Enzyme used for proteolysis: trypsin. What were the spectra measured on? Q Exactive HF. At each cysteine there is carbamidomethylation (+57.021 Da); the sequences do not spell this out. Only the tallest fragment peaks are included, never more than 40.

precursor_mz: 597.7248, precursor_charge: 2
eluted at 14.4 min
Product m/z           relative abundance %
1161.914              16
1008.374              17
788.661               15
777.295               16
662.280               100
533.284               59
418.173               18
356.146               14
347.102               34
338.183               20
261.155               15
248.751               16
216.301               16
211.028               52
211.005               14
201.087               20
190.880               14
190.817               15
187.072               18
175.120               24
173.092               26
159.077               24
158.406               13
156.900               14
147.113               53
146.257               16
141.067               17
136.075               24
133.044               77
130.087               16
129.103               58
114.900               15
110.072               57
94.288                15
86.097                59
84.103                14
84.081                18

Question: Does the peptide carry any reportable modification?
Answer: The answer is no.

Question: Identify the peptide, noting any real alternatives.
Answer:
1) GECADPEECK	99%

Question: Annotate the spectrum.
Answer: imm(K-NH3) 84.081 | y1-H2O 129.103 | y1-NH3 130.087 | imm(C(cam)) 133.044 | y1 147.113 | a2 159.077 | b2 187.072 | b3 347.102 | int(PEE) 356.146 | y3-H2O 418.173 | y5 662.280 | y6 777.295 | y8 1008.374

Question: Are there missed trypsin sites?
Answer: Zero missed sites.

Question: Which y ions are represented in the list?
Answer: y1, y5, y6 and y8.

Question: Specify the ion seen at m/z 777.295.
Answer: Identity of m/z 777.295: y6 - the last 6 residues (DPEECK), charge 1+.

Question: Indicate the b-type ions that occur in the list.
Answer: b2 and b3.